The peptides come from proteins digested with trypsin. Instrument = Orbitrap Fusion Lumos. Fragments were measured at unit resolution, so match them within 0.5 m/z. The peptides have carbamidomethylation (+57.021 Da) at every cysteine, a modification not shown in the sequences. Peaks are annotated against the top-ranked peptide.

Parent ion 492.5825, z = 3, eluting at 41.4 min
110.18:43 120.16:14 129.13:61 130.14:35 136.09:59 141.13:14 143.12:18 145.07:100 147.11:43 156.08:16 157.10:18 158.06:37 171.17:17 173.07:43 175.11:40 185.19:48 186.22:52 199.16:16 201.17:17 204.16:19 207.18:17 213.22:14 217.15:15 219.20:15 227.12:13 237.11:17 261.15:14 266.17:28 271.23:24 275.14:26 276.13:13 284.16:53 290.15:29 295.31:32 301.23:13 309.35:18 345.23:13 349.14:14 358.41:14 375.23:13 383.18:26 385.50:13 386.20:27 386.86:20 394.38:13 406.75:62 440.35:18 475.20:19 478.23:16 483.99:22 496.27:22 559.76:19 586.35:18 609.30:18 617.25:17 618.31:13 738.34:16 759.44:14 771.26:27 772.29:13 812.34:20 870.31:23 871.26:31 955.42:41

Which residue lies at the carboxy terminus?
The residue is lysine (K).

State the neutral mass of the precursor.
Subtract 1.00728 from the m/z and multiply the result by 3: 1474.726 Da.

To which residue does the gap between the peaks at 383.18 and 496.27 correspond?
Here the gap is 113.09, a match for leucine or isoleucine (L/I) with its residue mass of 113.08.

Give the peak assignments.
147.11 y(1)
284.16 y(2)
383.18 y(3)
496.27 y(4)
609.30 y(5)
955.42 y(8)
559.76 y(9)^2+
173.07 b(2)
129.13 y(1)-18
266.17 y(2)-18
145.07 a(2)
478.23 y(8)^2+ or y(4)-18
738.34 y(6) or b(7)
110.18 imm H
136.09 imm Y

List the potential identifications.
1. TANAYGCELLVHK, 99%

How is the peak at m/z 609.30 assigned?
The m/z 609.30 peak is y(5), meaning the last 5 residues (LLVHK), charge 1+.

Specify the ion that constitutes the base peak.
The annotation at m/z 145.07 is a(2), which stands for the first 2 residues (TA), charge 1+, minus CO.

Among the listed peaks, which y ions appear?
y1, y2, y3, y4, y5, y8 and y9.